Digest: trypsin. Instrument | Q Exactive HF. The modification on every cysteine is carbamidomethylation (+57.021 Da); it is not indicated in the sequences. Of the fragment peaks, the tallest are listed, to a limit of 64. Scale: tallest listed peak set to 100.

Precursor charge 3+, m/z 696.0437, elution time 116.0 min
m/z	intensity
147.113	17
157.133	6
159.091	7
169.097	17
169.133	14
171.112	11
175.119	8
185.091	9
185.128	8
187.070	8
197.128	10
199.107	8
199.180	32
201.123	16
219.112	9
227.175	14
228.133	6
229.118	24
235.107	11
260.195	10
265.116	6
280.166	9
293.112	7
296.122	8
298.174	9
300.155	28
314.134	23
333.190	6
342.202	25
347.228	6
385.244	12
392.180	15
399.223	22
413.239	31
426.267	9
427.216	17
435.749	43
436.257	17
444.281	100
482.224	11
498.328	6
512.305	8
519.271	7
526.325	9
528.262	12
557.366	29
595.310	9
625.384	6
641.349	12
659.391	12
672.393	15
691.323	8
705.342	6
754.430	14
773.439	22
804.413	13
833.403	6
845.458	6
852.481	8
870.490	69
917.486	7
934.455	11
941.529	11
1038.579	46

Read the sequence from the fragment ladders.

Taking the precursor at m/z 696.0437 with its charge of 3+, we get a neutral mass of 2085.109 Da.

Start at 19.018 (water plus a proton) and follow the y series from the C-terminus:
y1 147.113: +128.095 = K
y2 260.195: +113.082 = L/I
y3 347.228: +87.033 = S
y4 444.281: +97.053 = P
y5 557.366: +113.085 = L/I
y6 672.393: +115.027 = D
y7 773.439: +101.046 = T
y8 870.490: +97.051 = P
y9 941.529: +71.039 = A
y10 1038.579: +97.050 = P
Subtracting the last y ion from MH+: 1047.54 = a gap that this step does not resolve

Reading the b ions from the N-terminus, with a proton (1.007) as the start:
b2 227.175: +226.168 = a mass that would fit L/I + L/I
b3 342.202: +115.027 = D
b4 413.239: +71.037 = A
b5 526.325: +113.086 = L/I
b6 625.384: +99.059 = V
b7 754.430: +129.046 = E
b8 917.486: +163.056 = Y

b 917.486 plus y 1038.579 differs from the neutral mass plus two protons by 131.06 = M

Sequence with mass gaps: [226.168 Da]DALVEYMPAPTDLPSLK. L is written for L/I.

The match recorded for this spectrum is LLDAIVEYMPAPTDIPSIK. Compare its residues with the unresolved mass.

LL weighs 226.168, for the gap of 226.168.
Its calculated mass is 2085.107 Da, and the precursor gives 2085.109.

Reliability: 99%
Fragment assignments: 147.113 = y1, 260.195 = y2, 347.228 = y3, 444.281 = y4, 557.366 = y5, 672.393 = y6, 773.439 = y7, 870.490 = y8, 435.749 = y8++, 941.529 = y9, 1038.579 = y10, 227.175 = b2, 342.202 = b3, 413.239 = b4, 526.325 = b5, 625.384 = b6, 754.430 = b7, 917.486 = b8, 426.267 = y4-H2O, 852.481 = y8-H2O, 199.180 = a2, 385.244 = a4, 498.328 = a5, 157.133 = AI-CO internal, 169.097 = PA internal, 171.112 = PT-CO internal, 185.091 = PS internal, 185.128 = AI internal, 187.070 = DA internal, 199.107 = PT internal, 201.123 = SI internal, 229.118 = LD internal, 265.116 = EY-CO internal, 280.166 = IPS-H2O internal, 293.112 = EY internal, 296.122 = PTD-H2O internal, 298.174 = IPS internal, 300.155 = LDA internal, 314.134 = PTD internal, 392.180 = VEY internal, 399.223 = DAIV internal, 427.216 = PTDI internal, 482.224 = PAPTD internal, 595.310 = PAPTDI internal